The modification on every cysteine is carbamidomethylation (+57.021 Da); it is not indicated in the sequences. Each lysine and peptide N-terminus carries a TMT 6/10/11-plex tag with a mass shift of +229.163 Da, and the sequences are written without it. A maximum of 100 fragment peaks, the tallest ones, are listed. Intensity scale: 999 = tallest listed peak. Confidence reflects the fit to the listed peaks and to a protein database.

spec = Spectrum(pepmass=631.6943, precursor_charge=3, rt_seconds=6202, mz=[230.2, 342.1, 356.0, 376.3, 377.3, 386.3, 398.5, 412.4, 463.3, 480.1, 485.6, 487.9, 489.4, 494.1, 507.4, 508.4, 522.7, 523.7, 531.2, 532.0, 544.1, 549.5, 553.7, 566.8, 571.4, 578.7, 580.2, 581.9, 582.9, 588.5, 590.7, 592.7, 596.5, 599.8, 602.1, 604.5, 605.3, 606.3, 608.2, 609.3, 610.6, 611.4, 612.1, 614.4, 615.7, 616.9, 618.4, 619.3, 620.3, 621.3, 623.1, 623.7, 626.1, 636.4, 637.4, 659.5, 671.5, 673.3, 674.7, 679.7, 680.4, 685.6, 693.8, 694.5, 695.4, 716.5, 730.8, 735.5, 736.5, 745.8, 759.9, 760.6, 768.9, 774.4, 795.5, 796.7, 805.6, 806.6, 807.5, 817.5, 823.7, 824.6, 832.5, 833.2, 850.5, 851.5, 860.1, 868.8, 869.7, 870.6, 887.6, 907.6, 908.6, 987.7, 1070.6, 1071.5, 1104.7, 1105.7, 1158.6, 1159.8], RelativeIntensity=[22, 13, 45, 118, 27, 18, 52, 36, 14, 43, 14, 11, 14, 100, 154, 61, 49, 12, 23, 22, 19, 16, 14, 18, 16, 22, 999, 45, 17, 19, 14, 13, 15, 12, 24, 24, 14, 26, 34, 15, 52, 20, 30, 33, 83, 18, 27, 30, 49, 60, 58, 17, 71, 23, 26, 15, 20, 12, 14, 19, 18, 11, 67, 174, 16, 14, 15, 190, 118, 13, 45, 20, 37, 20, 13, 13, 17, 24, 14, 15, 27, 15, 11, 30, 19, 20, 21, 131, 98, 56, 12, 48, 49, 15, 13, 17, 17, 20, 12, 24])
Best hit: RPLNIYGDVEMK
Estimated probability: 99%
Elemental formula: C79[13C]8H143N19[15N]2O23S
Calculated monoisotopic mass: 1892.0595 Da
Precursor mass error: +0.8 ppm
Cleavages seen: 6 of 11
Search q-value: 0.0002
Protein match: Bromodomain-containing protein 1 (BRD1, O95696)
Protein positions: 396-407
Protein's organism: Homo sapiens
Order not shown by the fragments: R1-I5, G7-D8
What each peak is:
| m/z | ion |
|---|---|
| 376.3 | y1 |
| 377.3 | y1+i |
| 494.1 | b6²⁺ |
| 507.4 | y2 |
| 508.4 | y2+i |
| 580.2 | b8²⁺ |
| 618.4 | y3-H2O |
| 636.4 | y3 |
| 735.5 | y4 |
| 736.5 | y4+i |
| 806.6 | b5-NH3 |
| 807.5 | b5-NH3+i |
| 823.7 | b5 |
| 824.6 | b5+i |
| 907.6 | y6 |

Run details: The biological material was derived from Homo sapiens. Sample details: run type: fraction series; strain: Jurkat; material: cells; health: T-cell acute lymphoblastic leukemia cell line; time: 4 hours; tmt channels: vehicle (DMSO) x3, ALV1 1 µM, ALV2 1 µM; fraction: 19. The proteins underwent trypsin digestion. Mass spectrometer: Orbitrap Fusion Lumos. Fragmentation method: CID. Expect fragment mass errors of up to 0.5 m/z.